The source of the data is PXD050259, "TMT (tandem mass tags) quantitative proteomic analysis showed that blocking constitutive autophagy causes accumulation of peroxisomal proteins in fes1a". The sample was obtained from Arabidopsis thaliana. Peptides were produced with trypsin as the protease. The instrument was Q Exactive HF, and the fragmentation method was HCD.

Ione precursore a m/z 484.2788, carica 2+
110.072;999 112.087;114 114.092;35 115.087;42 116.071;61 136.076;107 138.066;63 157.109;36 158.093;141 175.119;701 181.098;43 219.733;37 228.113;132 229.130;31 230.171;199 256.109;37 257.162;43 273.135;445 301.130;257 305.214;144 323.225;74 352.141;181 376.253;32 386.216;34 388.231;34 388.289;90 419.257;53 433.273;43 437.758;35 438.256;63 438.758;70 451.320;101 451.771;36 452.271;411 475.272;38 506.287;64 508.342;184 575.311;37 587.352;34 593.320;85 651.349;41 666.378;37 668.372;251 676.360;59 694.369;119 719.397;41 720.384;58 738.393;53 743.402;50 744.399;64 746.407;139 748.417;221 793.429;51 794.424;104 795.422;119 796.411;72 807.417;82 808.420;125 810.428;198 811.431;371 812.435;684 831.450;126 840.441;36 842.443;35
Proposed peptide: [TMTpro]-SGGSTVR, 95%
Mods: a TMTpro tag on the N-terminus
Chemical formula: C33[13C]7H71N11[15N]2O14
Calculated monoisotopic mass: 966.5419 Da
Share of listed intensity explained: 20%
Bonds covered: 4 of 6
Neutral mass: 966.543 Da
Residues whose order the peaks leave open: S1-G3
Peaks accounted for:
110.072;999(unknown) 112.087;114(R-17 immonium) 114.092;35(unknown) 115.087;42(unknown) 116.071;61(unknown) 136.076;107(unknown) 138.066;63(unknown) 157.109;36(y1-18) 158.093;141(y1-17) 175.119;701(y1) 181.098;43(unknown) 219.733;37(unknown) 228.113;132(unknown) 229.130;31(unknown) 230.171;199(unknown) 256.109;37(unknown) 257.162;43(y2-17) 273.135;445(unknown) 301.130;257(unknown) 305.214;144(tag ion) 323.225;74(unknown) 352.141;181(unknown) 376.253;32(unknown) 386.216;34(unknown) 388.231;34(unknown) 388.289;90(unknown) 419.257;53(unknown) 433.273;43(unknown) 437.758;35(unknown) 438.256;63(unknown) 438.758;70(unknown) 451.320;101(unknown) 451.771;36(unknown) 452.271;411(unknown) 475.272;38(precursor-18(2+)) 506.287;64(b3) 508.342;184(unknown) 575.311;37(b4-18) 587.352;34(unknown) 593.320;85(b4) 651.349;41(unknown) 666.378;37(a5) 668.372;251(unknown) 676.360;59(b5-18) 694.369;119(b5) 719.397;41(unknown) 720.384;58(unknown) 738.393;53(unknown) 743.402;50(unknown) 744.399;64(unknown) 746.407;139(unknown) 748.417;221(unknown) 793.429;51(b6) 794.424;104(unknown) 795.422;119(unknown) 796.411;72(unknown) 807.417;82(unknown) 808.420;125(unknown) 810.428;198(unknown) 811.431;371(unknown) 812.435;684(unknown) 831.450;126(unknown) 840.441;36(unknown) 842.443;35(unknown)